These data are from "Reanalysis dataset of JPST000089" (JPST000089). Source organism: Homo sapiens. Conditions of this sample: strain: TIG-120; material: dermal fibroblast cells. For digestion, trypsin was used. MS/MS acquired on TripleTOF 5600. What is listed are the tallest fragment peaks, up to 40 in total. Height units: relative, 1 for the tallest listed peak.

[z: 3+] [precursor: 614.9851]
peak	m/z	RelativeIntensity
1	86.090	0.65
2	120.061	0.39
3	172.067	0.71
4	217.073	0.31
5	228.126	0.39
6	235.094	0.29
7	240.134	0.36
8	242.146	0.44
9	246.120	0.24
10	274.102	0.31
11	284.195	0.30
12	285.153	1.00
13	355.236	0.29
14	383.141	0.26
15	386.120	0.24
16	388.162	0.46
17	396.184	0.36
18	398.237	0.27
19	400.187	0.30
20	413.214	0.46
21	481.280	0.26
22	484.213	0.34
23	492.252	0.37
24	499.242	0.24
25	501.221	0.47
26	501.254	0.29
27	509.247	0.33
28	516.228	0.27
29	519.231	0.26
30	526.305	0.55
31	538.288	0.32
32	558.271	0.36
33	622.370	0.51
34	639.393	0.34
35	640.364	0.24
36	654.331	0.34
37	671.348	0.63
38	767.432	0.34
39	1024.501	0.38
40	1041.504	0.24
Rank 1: GNLQLLQNC[+57.0215]LAVLNGDT
Conf.: 99%
Other candidates: none in contention
Modifications: carbamidomethylation on C9
Molecular formula: C77H131N23O27S
Calculated monoisotopic mass: 1841.9305 Da
Precursor mass error: +1.6 ppm
Explained intensity: 44%
Cleavages seen: 8 of 16
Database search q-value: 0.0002
Precursor neutral mass: 1841.933 Da
Ions assigned:
| m/z | ion |
|---|---|
| 235.09 | y2 |
| 274.10 | y3-H2O |
| 284.20 | internal-LAV |
| 285.15 | b3 |
| 388.16 | internal-NC[+57.0215]L |
| 396.18 | b4-NH3 |
| 398.24 | internal-AVLN |
| 413.21 | b4 |
| 501.22 | y5-H2O |
| 519.23 | y5 |
| 526.31 | b5 |
| 639.39 | b6 |
| 671.35 | y7-H2O |
| 767.43 | b7 |
| 1024.50 | b9-NH3 |
| 1041.50 | b9 |